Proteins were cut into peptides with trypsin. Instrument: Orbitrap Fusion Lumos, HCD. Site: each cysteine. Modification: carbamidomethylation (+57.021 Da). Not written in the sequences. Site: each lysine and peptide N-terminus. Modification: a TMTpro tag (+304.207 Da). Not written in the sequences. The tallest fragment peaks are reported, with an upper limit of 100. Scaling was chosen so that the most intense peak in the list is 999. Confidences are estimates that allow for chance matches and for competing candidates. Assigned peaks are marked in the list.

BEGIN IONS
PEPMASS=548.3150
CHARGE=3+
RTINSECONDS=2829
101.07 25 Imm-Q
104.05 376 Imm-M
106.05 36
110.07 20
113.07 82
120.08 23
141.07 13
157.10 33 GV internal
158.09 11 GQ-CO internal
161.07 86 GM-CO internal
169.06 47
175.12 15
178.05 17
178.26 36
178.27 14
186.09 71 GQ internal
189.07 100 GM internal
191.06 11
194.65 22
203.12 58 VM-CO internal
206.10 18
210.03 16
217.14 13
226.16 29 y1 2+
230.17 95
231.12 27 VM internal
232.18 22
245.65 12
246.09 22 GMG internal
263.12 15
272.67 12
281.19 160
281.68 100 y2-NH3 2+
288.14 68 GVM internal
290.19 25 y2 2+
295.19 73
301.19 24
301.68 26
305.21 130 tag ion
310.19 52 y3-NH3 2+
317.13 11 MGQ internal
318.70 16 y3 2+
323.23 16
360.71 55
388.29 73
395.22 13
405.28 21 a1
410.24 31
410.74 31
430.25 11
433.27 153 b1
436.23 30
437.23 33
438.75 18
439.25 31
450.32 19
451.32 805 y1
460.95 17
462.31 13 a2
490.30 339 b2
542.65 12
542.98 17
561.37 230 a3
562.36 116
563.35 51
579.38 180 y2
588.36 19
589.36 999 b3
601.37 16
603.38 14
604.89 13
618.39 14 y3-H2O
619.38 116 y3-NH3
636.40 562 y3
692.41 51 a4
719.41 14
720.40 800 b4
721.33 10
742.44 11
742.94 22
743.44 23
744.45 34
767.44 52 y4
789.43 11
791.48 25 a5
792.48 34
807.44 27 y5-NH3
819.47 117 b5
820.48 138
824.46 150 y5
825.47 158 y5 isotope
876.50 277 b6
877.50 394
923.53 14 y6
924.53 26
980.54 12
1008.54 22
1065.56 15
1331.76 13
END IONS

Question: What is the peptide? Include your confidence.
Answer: QGVMVGMGQK
How sure: 0.99

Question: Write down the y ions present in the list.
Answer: y1, y2, y3, y4, y5 and y6.

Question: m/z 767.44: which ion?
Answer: That peak, m/z 767.44, is y4: the last 4 residues (MGQK), charge 1+.